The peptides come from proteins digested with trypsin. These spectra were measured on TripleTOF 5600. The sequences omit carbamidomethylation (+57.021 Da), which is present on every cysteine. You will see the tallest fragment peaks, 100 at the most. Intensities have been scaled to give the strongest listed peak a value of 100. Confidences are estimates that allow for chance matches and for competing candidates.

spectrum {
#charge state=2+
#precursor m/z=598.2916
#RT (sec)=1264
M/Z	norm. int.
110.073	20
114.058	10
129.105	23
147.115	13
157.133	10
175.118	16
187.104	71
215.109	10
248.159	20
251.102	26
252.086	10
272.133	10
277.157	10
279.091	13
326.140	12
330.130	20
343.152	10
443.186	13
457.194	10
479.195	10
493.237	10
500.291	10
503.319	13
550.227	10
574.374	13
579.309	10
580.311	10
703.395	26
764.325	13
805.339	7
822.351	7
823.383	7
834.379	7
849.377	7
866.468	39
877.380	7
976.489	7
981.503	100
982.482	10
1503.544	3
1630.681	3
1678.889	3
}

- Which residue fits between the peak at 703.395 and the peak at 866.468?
  Delta = 163.073; match: tyrosine (Y) (residue mass 163.063).

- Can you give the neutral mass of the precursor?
  M = (m/z − 1.00728) × 2 = 1194.569 Da.

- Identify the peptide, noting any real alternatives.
    DVDYEAALATK 90%

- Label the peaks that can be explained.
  {"y_1": 147.12, "y_2": 248.16, "b_3": 330.13, "y_5": 503.32, "y_7": 703.40, "b_7": 764.33, "y_8": 866.47, "b_8": 877.38, "y_9": 981.50}